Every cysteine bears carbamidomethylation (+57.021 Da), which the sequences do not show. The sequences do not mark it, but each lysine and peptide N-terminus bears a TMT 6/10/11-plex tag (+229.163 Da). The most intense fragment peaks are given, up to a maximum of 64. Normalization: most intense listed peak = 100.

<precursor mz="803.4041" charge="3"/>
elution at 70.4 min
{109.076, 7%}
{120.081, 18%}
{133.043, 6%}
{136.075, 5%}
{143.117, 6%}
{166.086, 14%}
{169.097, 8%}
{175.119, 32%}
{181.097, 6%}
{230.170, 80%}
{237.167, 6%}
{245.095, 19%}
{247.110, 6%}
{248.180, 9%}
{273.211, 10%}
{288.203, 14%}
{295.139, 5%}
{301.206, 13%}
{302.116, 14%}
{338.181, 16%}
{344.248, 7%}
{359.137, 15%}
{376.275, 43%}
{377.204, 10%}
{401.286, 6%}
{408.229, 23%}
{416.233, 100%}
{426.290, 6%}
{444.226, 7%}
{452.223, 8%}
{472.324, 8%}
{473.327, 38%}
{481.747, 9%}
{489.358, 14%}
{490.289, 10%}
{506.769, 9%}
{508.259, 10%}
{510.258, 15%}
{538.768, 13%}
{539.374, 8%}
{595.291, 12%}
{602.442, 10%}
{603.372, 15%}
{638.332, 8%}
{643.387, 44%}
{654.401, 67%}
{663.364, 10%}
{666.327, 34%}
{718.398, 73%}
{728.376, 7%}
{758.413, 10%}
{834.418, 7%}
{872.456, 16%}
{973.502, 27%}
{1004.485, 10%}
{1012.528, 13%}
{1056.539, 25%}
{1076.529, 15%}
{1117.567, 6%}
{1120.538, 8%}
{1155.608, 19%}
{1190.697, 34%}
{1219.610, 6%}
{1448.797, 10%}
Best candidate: M[Dioxidation]LLDPMGGIVM[Oxidation]TNDGNAILR
Confidence in the match: 0.70
Could also be: MLLDPM[Dioxidation]GGIVM[Oxidation]TNDGNAILR - 0.15
Organism: Mus musculus
Fragment assignments (best match):
175.119 → y1
230.170 → tag ion
288.203 → y2
401.286 → y3
472.324 → y4
643.387 → y6
758.413 → y7
872.456 → y8
973.502 → y9
1056.539 → y10-CH4SO
1076.529 → b8
1120.538 → y10
1155.608 → y11-CH4SO
1219.610 → y11

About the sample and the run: Biological source: Mus musculus. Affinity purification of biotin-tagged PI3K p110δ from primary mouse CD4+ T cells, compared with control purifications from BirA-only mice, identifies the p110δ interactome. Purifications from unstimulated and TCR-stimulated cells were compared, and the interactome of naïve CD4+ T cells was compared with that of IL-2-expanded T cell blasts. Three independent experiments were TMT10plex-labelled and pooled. Recorded for this sample: material: CD4+ T cell blasts; extract: streptavidin affinity purification; mixed: p110δ-AviTag vs control pull-down, unstimulated vs TCR-stimulated. Enzyme used for proteolysis: trypsin. The mass spectrometer used was Q Exactive Plus, with HCD as the fragmentation method.